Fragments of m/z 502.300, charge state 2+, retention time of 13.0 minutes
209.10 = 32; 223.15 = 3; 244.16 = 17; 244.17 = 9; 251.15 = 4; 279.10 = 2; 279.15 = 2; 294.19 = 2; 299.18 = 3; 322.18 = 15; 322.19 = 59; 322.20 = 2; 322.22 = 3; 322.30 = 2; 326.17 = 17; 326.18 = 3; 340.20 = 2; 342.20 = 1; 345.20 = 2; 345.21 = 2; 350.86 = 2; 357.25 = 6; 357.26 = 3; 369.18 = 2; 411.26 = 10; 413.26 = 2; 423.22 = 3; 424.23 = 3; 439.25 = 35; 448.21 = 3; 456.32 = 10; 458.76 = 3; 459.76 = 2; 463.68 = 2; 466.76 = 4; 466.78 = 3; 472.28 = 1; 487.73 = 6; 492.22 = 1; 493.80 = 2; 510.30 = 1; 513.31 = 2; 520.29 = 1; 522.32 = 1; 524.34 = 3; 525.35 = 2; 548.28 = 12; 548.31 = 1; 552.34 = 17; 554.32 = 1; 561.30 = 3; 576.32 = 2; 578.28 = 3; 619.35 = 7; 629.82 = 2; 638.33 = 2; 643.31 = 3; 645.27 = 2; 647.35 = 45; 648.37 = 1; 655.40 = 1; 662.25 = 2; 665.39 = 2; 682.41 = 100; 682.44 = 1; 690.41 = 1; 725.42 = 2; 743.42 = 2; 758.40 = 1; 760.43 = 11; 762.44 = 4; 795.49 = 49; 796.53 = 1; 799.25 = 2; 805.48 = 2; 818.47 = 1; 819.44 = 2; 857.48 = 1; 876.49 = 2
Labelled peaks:
ion	m/z
b2	209.10
y2	244.17
a3	294.19
b3	322.19
internal PEV	326.17
internal EVL	342.20
y3	357.25
internal IPEV	439.25
y4	456.32
y8^2+	466.78
b5	548.28
b6	647.35
y6-NH3	665.39
y6	682.41
b7	760.43
y7	795.49
b8	857.48
Possible identities:
1. AHIPEVLPK (99%)
Modifications: none; Elemental formula: C47H78N12O12; Bond coverage: 7 of 8; From protein: Serine palmitoyltransferase 1 (LCB1, P25045); Taxon: Saccharomyces cerevisiae; Order not fixed by the main ion series: P4-E5

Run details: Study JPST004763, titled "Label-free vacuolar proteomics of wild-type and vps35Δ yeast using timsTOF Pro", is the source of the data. Organism(s): Saccharomyces cerevisiae. The enzyme used for digestion was trypsin. The spectra were recorded on timsTOF Pro.